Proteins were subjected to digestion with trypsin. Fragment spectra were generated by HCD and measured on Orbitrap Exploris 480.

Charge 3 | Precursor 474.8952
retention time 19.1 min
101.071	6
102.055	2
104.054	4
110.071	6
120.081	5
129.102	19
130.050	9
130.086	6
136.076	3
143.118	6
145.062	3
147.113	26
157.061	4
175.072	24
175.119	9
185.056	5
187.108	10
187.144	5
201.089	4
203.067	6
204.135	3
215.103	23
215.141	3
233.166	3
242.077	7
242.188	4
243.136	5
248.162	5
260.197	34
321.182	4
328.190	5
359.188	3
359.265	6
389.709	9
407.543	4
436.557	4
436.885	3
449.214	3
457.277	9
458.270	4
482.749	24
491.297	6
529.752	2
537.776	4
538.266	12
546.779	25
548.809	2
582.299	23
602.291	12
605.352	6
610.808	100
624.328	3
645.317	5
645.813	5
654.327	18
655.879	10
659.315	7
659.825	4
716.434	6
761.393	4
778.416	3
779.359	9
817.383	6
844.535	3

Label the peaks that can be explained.
101.071: immonium Q | 110.071: immonium H | 120.081: immonium F | 136.076: immonium Y | 145.062: internal SG | 175.072: a2 | 175.119: y1 | 185.056: b2-H2O | 203.067: b2 | 242.077: b3-H2O | 321.182: y4(2+) | 389.709: y5(2+) | 407.543: y9(3+) | 482.749: y6(2+) | 538.266: y7-NH3(2+) | 546.779: y7(2+) | 582.299: y8(2+) | 602.291: y9-NH3(2+) | 610.808: y9(2+) | 624.328: y4-NH3 | 645.317: y10-H2O(2+) | 645.813: y10-NH3(2+) | 654.327: y10(2+) | 761.393: y5-NH3 | 778.416: y5

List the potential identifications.
DSGAQWHYFRR (confident)